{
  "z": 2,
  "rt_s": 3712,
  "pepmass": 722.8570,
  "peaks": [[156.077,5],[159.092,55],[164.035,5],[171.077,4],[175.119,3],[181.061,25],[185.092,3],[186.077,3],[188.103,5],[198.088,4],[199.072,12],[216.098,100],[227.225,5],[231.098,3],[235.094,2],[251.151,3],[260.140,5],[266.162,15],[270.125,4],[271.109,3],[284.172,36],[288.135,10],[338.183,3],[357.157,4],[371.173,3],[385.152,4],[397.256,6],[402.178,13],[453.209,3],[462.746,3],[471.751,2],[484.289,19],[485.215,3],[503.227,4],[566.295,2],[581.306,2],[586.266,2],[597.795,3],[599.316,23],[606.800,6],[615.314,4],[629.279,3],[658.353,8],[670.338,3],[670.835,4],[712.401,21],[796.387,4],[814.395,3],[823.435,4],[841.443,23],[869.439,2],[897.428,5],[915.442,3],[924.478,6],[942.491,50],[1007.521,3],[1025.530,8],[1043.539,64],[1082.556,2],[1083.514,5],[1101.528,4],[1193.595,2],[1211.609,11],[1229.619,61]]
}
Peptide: SQWTTEIDSLHK (high, 99%)
Share of listed intensity explained: 84%
Bond coverage: 9 of 11
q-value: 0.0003
Taxon: Danio rerio
Labelled peaks: {"imm W": 159.092, "a2": 188.103, "b2-H2O": 198.088, "b2-NH3": 199.072, "b2": 216.098, "int. TE": 231.098, "int. LH": 251.151, "int. WT-CO": 260.140, "y2-H2O": 266.162, "int. WT-H2O": 270.125, "y2": 284.172, "int. WT": 288.135, "int. SLH": 338.183, "b3-NH3": 385.152, "y3": 397.256, "b3": 402.178, "int. DSLH": 453.209, "y8-H2O++": 462.746, "y8++": 471.751, "y4": 484.289, "b4-H2O": 485.215, "b4": 503.227, "y5-H2O": 581.306, "b5-H2O": 586.266, "y5": 599.316, "y10-NH3++": 606.800, "y10++": 615.314, "y11-H2O++": 670.338, "y11-NH3++": 670.835, "y6": 712.401, "y7-H2O": 823.435, "y7": 841.443, "y8-H2O": 924.478, "y8": 942.491, "y9-H2O": 1025.530, "y9": 1043.539, "y10-H2O": 1211.609, "y10": 1229.619}

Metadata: Biological source: Danio rerio. Protease: trypsin. The data were collected using HCD fragmentation.